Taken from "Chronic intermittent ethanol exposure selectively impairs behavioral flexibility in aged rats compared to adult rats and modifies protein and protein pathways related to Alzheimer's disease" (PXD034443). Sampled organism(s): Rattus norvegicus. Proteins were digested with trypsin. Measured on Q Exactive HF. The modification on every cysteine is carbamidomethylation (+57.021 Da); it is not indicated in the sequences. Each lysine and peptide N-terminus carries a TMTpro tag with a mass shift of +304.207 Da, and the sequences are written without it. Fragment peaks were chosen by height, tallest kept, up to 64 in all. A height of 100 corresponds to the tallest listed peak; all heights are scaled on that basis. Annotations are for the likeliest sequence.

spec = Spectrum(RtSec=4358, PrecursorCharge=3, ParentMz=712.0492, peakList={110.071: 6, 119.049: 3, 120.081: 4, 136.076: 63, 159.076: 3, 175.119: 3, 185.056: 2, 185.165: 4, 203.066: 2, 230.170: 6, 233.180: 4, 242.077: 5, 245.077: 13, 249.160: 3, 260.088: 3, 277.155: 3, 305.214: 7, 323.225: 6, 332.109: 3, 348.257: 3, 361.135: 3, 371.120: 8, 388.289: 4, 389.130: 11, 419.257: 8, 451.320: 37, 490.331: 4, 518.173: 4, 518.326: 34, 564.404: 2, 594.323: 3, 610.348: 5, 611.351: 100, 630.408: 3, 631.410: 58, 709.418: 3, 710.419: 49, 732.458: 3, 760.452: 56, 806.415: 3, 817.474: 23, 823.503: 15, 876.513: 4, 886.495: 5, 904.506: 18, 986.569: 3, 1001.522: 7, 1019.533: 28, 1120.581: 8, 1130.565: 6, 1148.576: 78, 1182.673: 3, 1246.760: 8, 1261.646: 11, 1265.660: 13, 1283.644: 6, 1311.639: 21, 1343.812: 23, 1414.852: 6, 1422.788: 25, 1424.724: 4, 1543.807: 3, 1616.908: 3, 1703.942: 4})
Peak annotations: 451.320 y1; 611.351 y2; 710.419 y3; 823.503 y4; 986.569 y5; 419.257 b1; 518.326 b2; 631.410 b3; 760.452 b4; 817.474 b5; 904.506 b6; 1019.533 b7; 1148.576 b8; 1311.639 b9; 1424.724 b10; 594.323 y2-NH3; 886.495 b6-H2O; 1001.522 b7-H2O; 1130.565 b8-H2O; 490.331 a2; 732.458 a4; 876.513 a6; 1120.581 a8; 1283.644 a9; 185.056 int. SD-H2O; 203.066 int. SD; 242.077 int. GSD-H2O; 245.077 int. DE; 249.160 int. YL-CO; 260.088 int. GSD; 277.155 int. YL; 332.109 int. SDE; 389.130 int. EGSD; 136.076 immonium Y; 305.214 cleaved tag
Candidate sequences:
* NVLEGSDEYLVCK	99%
Calculated mass: 2133.1273 Da
Precursor mass error: -0.7 ppm
Precursor neutral mass: 2133.126 Da
Stretches of unproven order: none